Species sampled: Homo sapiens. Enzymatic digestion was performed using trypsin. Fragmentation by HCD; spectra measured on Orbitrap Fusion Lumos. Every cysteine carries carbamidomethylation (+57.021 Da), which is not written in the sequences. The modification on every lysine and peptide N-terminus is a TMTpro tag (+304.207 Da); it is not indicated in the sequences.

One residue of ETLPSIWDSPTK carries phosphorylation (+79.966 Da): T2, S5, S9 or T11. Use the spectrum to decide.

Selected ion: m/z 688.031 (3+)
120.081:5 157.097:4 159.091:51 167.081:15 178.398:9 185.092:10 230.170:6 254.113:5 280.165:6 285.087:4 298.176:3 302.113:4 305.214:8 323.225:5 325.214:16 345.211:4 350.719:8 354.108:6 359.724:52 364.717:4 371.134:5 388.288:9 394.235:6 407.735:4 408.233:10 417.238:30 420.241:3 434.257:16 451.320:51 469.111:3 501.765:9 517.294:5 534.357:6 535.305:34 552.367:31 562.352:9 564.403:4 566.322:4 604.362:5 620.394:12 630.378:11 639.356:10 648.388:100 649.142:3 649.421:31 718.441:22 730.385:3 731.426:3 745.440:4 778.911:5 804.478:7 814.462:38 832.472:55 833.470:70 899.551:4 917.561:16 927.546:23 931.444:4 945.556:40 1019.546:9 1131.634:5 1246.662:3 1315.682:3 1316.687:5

The site is S9, that is, ETLPSIWDS[+79.9663]PTK. Take y3^2 at 325.214, y2 at 552.367 and y3 at 649.421: this evidence fits S9 and not T11. The ion evidence from b5 at 832.472, b6 at 945.556 and b7 at 1131.634 matches a modified S9 and not a modification on S5. Supporting ion data: b3 at 648.388, b5 at 832.472 and b6 at 945.556. Fit: S9, not T2.

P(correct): 99%
Fragment assignments:
157.097 internal-PS-CO
159.091 imm. W
167.081 internal-PS-H2O
185.092 internal-PS
280.165 internal-LPS-H2O
298.176 internal-LPS
302.113 internal-WD
305.214 whole tag
325.214 y3^2
359.724 y4-H3PO4^2
417.238 y5-H3PO4^2
434.257 b1
451.320 y1
469.111 internal-WDS[+79.9663]
517.294 b2-H2O
534.357 y2-H2O
535.305 b2
552.367 y2
620.394 a3
630.378 b3-H2O
648.388 b3
649.421 y3
718.441 y4-H3PO4
745.440 b4
804.478 a5
814.462 b5-H2O
832.472 b5
833.470 y5-H3PO4
917.561 a6
927.546 b6-H2O
931.444 y5
945.556 b6
1019.546 y6-H3PO4
1131.634 b7
1246.662 b8
1315.682 b9-H3PO4
1316.687 b9-H3PO4 isotope